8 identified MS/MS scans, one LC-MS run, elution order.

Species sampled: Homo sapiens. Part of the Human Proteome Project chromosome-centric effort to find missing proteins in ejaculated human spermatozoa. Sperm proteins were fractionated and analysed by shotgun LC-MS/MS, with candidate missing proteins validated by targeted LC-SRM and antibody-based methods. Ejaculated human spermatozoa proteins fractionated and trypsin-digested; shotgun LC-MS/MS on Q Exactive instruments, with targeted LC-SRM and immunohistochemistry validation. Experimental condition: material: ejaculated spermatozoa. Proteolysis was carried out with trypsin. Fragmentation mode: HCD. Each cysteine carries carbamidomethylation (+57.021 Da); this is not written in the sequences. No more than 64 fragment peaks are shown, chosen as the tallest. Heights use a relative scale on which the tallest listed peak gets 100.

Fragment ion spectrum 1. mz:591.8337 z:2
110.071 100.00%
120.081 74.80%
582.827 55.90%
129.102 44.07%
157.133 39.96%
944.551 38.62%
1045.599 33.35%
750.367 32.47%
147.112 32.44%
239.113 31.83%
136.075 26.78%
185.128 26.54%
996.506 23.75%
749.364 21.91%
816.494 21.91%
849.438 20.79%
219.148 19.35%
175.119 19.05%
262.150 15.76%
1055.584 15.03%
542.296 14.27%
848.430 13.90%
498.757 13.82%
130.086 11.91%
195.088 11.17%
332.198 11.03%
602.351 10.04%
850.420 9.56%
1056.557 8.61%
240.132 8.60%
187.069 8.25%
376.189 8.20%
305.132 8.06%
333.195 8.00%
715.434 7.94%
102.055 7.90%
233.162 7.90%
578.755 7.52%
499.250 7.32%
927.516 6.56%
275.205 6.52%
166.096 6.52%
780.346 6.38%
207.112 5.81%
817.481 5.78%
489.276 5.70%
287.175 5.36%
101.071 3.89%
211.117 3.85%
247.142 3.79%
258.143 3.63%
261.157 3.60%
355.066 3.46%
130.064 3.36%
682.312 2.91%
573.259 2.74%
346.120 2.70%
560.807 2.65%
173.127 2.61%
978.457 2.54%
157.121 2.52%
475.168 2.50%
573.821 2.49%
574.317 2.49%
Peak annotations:
175.119 → y(1) +R
376.189 → y(3) +SN
489.276 → y(4) +L
816.494 → y(7) +TIL
944.551 → y(8) +Q
1045.599 → y(9) +T
239.113 → b(2) +HT
927.516 → y(8)-NH3
211.117 → a(2)
582.827 → parent-H2O^2
101.071 → Q immonium
110.071 → H immonium
Matches: {"HTQTILLSNR": "firm, 99%"}

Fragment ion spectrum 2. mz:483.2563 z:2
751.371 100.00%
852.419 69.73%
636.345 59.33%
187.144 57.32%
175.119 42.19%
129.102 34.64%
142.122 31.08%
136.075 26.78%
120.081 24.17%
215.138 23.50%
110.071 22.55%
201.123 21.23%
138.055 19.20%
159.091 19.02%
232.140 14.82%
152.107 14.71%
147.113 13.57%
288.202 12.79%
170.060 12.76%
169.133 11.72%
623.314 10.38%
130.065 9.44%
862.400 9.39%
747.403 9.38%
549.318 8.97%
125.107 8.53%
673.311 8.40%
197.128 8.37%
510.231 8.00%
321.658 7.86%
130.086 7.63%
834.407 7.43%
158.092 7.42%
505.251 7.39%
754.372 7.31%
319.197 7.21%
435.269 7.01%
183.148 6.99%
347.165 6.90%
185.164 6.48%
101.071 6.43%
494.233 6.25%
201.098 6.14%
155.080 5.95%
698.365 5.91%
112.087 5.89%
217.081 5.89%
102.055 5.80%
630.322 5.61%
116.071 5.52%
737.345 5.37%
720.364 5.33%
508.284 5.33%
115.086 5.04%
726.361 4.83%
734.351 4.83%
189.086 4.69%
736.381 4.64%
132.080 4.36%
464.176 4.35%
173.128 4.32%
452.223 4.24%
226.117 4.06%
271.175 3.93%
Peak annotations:
175.119 → y(1) +R
288.202 → y(2) +L
435.269 → y(3) +F
549.318 → y(4) +N
636.345 → y(5) +S
751.371 → y(6) +D
852.419 → y(7) +T
215.138 → b(2) +LT
158.092 → y(1)-NH3
271.175 → y(2)-NH3
734.351 → y(6)-NH3
834.407 → y(7)-H2O
197.128 → b(2)-H2O
187.144 → a(2)
189.086 → TD-CO internal
217.081 → TD internal
464.176 → DSNF internal
112.087 → R-NH3 immonium
120.081 → F immonium
Matches: {"LTDSNFLR": "firm, 99%"}

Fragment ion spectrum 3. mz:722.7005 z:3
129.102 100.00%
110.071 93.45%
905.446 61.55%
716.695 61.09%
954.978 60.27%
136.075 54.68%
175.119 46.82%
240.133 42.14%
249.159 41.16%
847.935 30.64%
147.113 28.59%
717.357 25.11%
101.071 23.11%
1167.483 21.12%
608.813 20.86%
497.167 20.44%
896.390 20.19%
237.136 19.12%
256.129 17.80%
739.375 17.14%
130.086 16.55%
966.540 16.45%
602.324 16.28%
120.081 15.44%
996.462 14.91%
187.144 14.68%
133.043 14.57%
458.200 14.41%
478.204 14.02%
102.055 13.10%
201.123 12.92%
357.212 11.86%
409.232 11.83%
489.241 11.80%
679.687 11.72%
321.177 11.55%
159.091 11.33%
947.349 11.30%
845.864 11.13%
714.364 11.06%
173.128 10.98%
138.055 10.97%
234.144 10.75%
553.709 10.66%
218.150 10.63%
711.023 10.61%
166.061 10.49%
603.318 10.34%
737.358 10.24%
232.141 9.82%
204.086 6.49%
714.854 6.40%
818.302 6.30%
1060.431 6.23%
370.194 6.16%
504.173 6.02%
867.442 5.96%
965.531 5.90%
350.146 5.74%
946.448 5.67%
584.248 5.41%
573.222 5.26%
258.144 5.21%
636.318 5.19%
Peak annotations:
175.119 → y(1) +R
489.241 → y(4) +NAE
602.324 → y(5) +L
739.375 → y(6) +H
370.194 → y(6)^2
867.442 → y(7) +Q
847.935 → y(14)^2
905.446 → y(15)^2 +D
954.978 → y(16)^2 +V
679.687 → y(17)^3 +K
258.144 → b(2) +EK
357.212 → b(3) +V
714.364 → b(12)^2
240.133 → b(2)-H2O
102.055 → a(1)
716.695 → parent-H2O^3
101.071 → Q immonium
110.071 → H immonium
Matches: {"EKVDSLNREVEQHLNAER": "good, 90%"}

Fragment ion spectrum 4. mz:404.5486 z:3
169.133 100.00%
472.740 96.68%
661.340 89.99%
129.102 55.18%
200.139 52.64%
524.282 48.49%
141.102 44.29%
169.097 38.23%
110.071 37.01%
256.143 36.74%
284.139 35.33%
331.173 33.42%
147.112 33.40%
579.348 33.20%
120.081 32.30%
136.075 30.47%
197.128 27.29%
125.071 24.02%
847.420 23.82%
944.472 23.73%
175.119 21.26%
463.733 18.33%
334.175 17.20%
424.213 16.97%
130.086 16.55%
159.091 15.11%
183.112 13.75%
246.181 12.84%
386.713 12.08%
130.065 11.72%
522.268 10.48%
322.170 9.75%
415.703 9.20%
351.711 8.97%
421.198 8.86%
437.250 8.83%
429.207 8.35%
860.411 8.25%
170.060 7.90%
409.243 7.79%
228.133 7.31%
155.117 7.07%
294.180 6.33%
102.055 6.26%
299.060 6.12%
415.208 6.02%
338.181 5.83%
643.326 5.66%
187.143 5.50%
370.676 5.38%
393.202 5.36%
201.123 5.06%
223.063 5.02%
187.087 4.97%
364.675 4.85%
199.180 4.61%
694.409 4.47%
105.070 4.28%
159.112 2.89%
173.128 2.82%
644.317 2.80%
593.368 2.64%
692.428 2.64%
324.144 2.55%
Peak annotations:
175.119 → y(1) +R
338.181 → y(2) +Y
437.250 → y(3) +V
524.282 → y(4) +S
661.340 → y(5) +H
331.173 → y(5)^2
847.420 → y(6) +W
424.213 → y(6)^2
944.472 → y(7) +P
472.740 → y(7)^2
522.268 → y(8)^2 +V
169.097 → b(2) +AP
643.326 → y(5)-H2O
644.317 → y(5)-NH3
322.170 → y(5)-H2O^2
415.208 → y(6)-H2O^2
415.703 → y(6)-NH3^2
463.733 → y(7)-H2O^2
141.102 → a(2)
169.133 → PV-CO internal
197.128 → PV internal
256.143 → PW-CO internal
284.139 → PW internal
294.180 → PVP internal
324.144 → WH internal
421.198 → PWH internal
110.071 → H immonium
136.075 → Y immonium
159.091 → W immonium
Matches: {"APVPWHSVYR": "firm, 99%"}

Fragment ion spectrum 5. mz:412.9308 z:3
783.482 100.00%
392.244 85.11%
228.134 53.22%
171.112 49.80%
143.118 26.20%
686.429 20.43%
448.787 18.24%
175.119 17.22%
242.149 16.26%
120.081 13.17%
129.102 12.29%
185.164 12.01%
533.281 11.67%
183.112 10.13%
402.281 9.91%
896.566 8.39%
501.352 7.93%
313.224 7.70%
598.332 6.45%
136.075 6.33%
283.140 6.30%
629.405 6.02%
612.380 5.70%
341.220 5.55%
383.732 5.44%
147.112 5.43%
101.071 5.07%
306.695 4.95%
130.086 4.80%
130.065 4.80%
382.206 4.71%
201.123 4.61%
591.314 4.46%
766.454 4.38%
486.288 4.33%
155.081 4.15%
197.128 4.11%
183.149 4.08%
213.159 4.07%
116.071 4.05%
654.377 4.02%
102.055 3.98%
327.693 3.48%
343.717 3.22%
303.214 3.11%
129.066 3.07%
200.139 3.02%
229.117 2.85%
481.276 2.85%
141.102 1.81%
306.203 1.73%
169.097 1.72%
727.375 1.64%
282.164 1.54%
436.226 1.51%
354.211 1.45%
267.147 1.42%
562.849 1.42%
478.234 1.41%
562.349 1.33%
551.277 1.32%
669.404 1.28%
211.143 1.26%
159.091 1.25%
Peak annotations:
175.119 → y(1) +R
303.214 → y(2) +K
402.281 → y(3) +V
501.352 → y(4) +V
629.405 → y(5) +Q
686.429 → y(6) +G
343.717 → y(6)^2
783.482 → y(7) +P
392.244 → y(7)^2
896.566 → y(8) +L
448.787 → y(8)^2
562.349 → y(11)^2 +GAV
171.112 → b(2) +LG
242.149 → b(3) +A
341.220 → b(4) +V
612.380 → y(5)-NH3
306.695 → y(5)-NH3^2
669.404 → y(6)-NH3
766.454 → y(7)-NH3
383.732 → y(7)-NH3^2
143.118 → a(2)
313.224 → a(4)
129.066 → GA internal
155.081 → PG internal
183.149 → LP-CO internal
185.164 → VL-CO internal
200.139 → QV-CO internal
211.143 → LP internal
213.159 → VL internal
228.134 → QV internal
283.140 → PGQ internal
382.206 → PGQV internal
481.276 → PGQVV internal
101.071 → Q immonium
562.849 → y(11)^2 M+1
Matches: {"LGAVLPGQVVKR": "firm, 99%"}

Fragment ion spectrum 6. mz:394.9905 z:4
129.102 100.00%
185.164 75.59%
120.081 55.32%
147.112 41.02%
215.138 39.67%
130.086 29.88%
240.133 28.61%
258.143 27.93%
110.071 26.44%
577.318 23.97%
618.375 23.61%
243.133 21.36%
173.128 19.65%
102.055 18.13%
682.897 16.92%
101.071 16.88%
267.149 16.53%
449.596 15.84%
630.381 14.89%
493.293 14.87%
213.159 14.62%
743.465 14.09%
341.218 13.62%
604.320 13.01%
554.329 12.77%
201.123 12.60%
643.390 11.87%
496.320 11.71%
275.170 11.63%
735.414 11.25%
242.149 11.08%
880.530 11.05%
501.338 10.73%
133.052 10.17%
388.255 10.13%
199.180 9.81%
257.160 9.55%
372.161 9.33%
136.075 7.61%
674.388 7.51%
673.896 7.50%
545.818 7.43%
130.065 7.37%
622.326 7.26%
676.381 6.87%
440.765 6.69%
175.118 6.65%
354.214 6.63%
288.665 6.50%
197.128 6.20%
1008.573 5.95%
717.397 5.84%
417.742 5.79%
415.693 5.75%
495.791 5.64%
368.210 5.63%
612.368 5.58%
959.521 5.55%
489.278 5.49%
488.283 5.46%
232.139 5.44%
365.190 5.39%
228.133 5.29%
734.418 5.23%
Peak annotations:
147.112 → y(1) +K
275.170 → y(2) +Q
388.255 → y(3) +L
501.338 → y(4) +L
630.381 → y(5) +Q[+0.9840]
743.465 → y(6) +I
880.530 → y(7) +H
440.765 → y(7)^2
1008.573 → y(8) +Q
554.329 → y(9)^2 +V
618.375 → y(10)^2 +K
682.897 → y(11)^2 +E
493.293 → y(12)^3 +I
213.159 → b(2) +VI
417.742 → b(7)^2
129.102 → y(1)-H2O
130.086 → y(1)-NH3
257.160 → y(2)-H2O
258.143 → y(2)-NH3
545.818 → y(9)-NH3^2
673.896 → y(11)-H2O^2
674.388 → y(11)-NH3^2
185.164 → a(2)
215.138 → IE-CO internal
228.133 → VQ internal
242.149 → LQ internal
243.133 → IE internal
365.190 → VQH internal
101.071 → Q immonium
102.055 → E immonium
110.071 → H immonium
Matches: {"VIEKVQHIQ[+0.9840]LLQK": "firm, 99%"}

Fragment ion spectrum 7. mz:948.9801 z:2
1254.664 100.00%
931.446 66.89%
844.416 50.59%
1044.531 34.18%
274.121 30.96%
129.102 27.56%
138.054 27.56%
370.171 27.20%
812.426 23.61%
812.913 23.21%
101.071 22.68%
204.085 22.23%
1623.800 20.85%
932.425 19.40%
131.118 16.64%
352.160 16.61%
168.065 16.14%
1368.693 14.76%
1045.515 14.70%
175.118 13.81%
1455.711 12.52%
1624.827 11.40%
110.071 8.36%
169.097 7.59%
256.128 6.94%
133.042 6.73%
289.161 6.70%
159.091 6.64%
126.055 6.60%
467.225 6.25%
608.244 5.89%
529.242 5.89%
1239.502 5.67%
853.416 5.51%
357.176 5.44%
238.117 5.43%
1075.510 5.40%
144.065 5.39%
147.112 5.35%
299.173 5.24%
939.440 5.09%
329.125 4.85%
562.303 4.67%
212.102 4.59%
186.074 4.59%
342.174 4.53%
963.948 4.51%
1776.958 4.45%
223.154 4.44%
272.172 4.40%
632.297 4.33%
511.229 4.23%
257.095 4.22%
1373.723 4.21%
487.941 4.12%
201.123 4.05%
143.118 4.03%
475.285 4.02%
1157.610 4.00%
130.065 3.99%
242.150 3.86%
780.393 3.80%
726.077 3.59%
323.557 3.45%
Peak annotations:
175.118 → y(1) +R
272.172 → y(2) +P
844.416 → y(8)
931.446 → y(9) +S
1044.531 → y(10) +L
1157.610 → y(11) +I
1254.664 → y(12) +P
1368.693 → y(13) +N
812.426 → y(16)^2 +PAS
274.121 → b(2) +LC
529.242 → b(5) +PAS
853.416 → b(8) +NPI
511.229 → b(5)-H2O
169.097 → PA internal
201.123 → LS internal
212.102 → NP internal
238.117 → PAS-H2O internal
256.128 → PAS internal
329.125 → CPA internal
370.171 → PASN internal
467.225 → PASNP internal
133.042 → C(cam) immonium
Matches: {"LCPASNPILSPSSTEAPR": "firm, 99%"}

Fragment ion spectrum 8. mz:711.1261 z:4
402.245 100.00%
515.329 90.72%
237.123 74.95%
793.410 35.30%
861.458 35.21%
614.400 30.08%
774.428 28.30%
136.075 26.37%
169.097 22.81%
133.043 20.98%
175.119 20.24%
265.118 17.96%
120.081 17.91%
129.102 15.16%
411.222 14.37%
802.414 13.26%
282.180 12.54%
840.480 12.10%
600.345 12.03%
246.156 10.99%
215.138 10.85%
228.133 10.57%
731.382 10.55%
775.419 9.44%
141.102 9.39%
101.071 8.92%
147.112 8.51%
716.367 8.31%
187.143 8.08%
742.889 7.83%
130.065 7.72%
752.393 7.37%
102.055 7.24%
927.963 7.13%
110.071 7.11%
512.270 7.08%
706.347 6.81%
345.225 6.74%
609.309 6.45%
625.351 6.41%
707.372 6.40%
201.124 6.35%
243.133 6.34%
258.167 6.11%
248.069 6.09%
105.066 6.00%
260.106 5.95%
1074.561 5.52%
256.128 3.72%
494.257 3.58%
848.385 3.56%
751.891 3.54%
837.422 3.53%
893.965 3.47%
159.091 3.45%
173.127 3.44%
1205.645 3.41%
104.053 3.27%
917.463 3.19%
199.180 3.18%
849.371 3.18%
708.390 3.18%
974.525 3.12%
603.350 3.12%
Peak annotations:
175.119 → y(1) +R
246.156 → y(2) +A
345.225 → y(3) +V
402.245 → y(4) +G
515.329 → y(5) +I
258.167 → y(5)^2
614.400 → y(6) +V
774.428 → y(7) +C
861.458 → y(8) +S
265.118 → b(2) +TY
237.123 → a(2)
141.102 → PA-CO internal
169.097 → PA internal
173.127 → LS-CO internal
187.143 → TL-CO internal
201.124 → LS internal
215.138 → TL internal
228.133 → GVA internal
243.133 → LE internal
248.069 → SC internal
260.106 → CV internal
282.180 → PAL internal
411.222 → PALE internal
512.270 → PALET internal
625.351 → PALETL internal
101.071 → Q immonium
102.055 → E immonium
110.071 → H immonium
133.043 → C(cam) immonium
136.075 → Y immonium
Matches: {"TYPALETLTEPHQLTATLSCVIGVAR": "good, 90%"}